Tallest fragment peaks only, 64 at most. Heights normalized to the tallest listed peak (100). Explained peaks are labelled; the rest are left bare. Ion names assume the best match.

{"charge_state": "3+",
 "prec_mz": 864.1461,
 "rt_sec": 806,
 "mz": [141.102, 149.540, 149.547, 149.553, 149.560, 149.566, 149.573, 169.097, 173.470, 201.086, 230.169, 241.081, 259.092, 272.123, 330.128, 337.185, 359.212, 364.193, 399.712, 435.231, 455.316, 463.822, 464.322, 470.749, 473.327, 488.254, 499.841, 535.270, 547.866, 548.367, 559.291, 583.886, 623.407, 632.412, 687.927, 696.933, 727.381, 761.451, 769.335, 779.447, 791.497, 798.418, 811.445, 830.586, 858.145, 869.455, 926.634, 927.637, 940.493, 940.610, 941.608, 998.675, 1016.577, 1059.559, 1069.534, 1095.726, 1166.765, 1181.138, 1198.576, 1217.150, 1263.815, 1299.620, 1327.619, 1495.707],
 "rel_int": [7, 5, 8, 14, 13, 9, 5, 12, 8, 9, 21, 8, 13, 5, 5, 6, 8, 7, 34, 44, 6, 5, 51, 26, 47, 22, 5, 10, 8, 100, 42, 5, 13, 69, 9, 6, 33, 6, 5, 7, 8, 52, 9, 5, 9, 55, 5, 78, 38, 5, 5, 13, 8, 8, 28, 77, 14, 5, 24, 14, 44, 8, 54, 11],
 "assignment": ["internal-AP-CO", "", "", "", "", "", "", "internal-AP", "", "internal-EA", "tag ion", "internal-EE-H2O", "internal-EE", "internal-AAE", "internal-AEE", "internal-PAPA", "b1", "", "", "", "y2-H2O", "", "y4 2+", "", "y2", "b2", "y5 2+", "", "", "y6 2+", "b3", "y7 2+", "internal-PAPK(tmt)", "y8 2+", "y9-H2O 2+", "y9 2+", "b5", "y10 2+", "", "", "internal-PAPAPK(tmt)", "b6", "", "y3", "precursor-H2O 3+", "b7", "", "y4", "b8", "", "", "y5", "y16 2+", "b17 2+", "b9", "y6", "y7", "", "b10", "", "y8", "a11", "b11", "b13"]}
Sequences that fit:
* (tmt)-EEAPAAAAEEEPAPAPK(tmt)PK(tmt) (almost certain, 99%)
Modified residues: a TMT 6/10/11-plex tag on the N-terminus, a TMT 6/10/11-plex tag on K17 and a TMT 6/10/11-plex tag on K19
Precursor error: -3.6 ppm
Share of listed intensity explained: 81%
Backbone bonds with an ion: 16 of 18
Protein match: Elongation factor 1-gamma-like protein (CTHT_0067860, G0SGX0)
Residues: 236-254
Taxon: Chaetomium thermophilum
Precursor neutral mass: 2589.416 Da

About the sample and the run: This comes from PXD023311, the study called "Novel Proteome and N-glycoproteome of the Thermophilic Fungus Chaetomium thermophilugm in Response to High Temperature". The specimen is from Thermochaetoides thermophila. Recorded for this sample: strain: CGMCC 3.17990; material: mycelium; medium: CCM medium; time: 3 days growth; temperature: 30, 50 and 55 °C mixed in one TMT set; fraction: 2. Cleaved with trypsin. The measurements used Q Exactive Plus as the mass spectrometer and HCD for fragmentation.